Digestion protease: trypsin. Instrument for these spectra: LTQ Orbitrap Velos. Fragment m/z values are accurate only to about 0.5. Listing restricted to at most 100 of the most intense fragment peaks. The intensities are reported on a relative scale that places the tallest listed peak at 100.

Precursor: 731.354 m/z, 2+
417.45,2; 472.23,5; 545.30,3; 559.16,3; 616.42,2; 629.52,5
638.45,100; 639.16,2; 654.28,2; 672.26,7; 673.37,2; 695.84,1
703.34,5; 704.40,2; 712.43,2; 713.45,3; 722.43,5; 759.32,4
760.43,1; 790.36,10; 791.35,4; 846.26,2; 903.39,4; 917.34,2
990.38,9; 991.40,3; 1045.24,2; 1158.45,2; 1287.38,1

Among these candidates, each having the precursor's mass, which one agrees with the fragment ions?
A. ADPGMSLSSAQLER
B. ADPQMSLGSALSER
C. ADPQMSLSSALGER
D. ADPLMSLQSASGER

A: ADPGMSLSSAQLER.

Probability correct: 99%
Explained peaks: b5 = 472.23, y4 = 545.30, b6 = 559.16, y5 = 616.42, y12-H2O 2+ = 629.52, y12 2+ = 638.45, b7-H2O = 654.28, b7 = 672.26, b7 isotope = 673.37, y6 = 703.34, y6 isotope = 704.40, precursor-H2O 2+ = 722.43, b8 = 759.32, b8 isotope = 760.43, y7 = 790.36, y7 isotope = 791.35, b9 = 846.26, y8 = 903.39, b10 = 917.34, y9 = 990.38, y9 isotope = 991.40, b12 = 1158.45